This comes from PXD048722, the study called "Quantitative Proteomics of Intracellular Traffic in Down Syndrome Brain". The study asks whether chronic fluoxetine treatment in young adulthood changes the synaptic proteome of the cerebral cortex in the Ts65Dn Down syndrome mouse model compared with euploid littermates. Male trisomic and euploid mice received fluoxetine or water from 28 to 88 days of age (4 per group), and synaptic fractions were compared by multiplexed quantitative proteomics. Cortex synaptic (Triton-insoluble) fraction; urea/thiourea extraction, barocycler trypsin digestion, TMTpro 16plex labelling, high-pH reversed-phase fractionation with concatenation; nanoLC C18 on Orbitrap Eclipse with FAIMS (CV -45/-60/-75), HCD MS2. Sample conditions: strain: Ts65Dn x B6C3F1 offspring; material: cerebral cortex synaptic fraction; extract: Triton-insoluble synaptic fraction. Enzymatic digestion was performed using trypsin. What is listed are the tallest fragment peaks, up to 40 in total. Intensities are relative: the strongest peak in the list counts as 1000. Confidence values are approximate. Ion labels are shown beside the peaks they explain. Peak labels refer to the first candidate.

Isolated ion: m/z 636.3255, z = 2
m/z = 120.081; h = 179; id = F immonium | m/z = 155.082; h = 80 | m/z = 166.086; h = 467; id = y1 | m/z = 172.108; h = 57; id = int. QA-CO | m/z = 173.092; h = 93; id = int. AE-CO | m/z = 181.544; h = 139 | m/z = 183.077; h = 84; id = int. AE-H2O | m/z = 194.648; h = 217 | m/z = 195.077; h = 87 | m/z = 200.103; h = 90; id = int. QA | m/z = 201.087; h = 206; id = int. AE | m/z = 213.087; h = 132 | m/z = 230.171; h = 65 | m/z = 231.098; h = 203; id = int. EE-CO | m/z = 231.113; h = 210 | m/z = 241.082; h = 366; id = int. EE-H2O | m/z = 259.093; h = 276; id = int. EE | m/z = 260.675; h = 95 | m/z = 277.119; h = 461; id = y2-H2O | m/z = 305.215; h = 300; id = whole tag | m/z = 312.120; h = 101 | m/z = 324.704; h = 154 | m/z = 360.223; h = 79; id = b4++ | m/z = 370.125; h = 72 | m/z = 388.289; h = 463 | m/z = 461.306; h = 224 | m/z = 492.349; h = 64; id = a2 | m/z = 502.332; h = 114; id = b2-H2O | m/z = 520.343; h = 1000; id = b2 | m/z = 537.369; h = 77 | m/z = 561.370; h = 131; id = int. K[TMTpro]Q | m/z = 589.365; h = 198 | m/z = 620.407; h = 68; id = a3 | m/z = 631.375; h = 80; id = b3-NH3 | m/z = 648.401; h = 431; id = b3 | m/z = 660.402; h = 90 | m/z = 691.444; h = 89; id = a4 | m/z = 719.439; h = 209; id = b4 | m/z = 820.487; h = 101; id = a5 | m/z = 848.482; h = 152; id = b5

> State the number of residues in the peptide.
Peptide length = 8 residues.

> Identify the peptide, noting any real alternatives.
SK[TMTpro]QAEEEF
Posterior probability: 98%

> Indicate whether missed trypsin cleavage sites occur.
The peptide has 1, after K2.

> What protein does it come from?
Threonine--tRNA ligase 1, cytoplasmic (Tars1, Q9D0R2), residues 715 to 722.